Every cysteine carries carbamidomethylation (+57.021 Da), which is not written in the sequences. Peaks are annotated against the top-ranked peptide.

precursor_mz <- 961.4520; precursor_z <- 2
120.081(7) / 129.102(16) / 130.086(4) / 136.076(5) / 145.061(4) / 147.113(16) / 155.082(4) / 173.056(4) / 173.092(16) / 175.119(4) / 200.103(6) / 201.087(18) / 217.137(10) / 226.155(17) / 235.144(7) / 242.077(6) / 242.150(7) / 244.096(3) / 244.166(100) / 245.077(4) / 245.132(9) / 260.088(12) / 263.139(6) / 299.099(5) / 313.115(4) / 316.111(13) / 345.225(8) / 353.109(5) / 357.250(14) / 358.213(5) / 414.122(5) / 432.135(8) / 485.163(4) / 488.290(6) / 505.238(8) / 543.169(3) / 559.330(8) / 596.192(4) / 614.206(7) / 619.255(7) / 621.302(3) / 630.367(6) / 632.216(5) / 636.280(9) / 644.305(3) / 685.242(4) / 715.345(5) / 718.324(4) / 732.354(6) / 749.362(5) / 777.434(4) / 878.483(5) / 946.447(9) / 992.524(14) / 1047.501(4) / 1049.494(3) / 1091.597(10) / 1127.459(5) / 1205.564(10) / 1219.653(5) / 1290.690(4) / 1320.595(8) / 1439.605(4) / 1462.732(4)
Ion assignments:
147.11 y1
244.17 y2
357.25 y3
488.29 y4
559.33 y5
630.37 y6
777.43 y7
878.48 y8
992.52 y9
1091.60 y10
1219.65 y11
1290.69 y12
1462.73 y14
201.09 b2
316.11 b3
632.22 b7
129.10 y1-H2O
130.09 y1-NH3
226.16 y2-H2O
614.21 b7-H2O
685.24 b8-H2O
1127.46 b12-H2O
173.09 a2
145.06 GS internal
173.06 DG internal
200.10 AQ internal
217.14 MI-CO internal
242.08 DGS-H2O internal
245.08 ED internal
245.13 MI internal
260.09 DGS internal
120.08 immonium F
Leading candidate: AEDGSGDAQVNTFAAMIPK - 0.99
Monoisotopic mass: 1920.8887 Da; Intensity explained: 67%; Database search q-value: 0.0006; Measured neutral mass: 1920.889 Da

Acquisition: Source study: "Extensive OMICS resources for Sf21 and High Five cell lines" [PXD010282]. Organisms in this study: Spodoptera frugiperda and Trichoplusia ni. Sample conditions: strain: Sf21; material: cells; extract: tryptic peptides, high pH reversed-phase prefractionated; method: MaxQuant Andromeda peak list, HCD FTMS. The proteins were cleaved with trypsin. These are deconvoluted peaks, so an ion of higher charge, the precursor included, can appear at its 1+ m/z.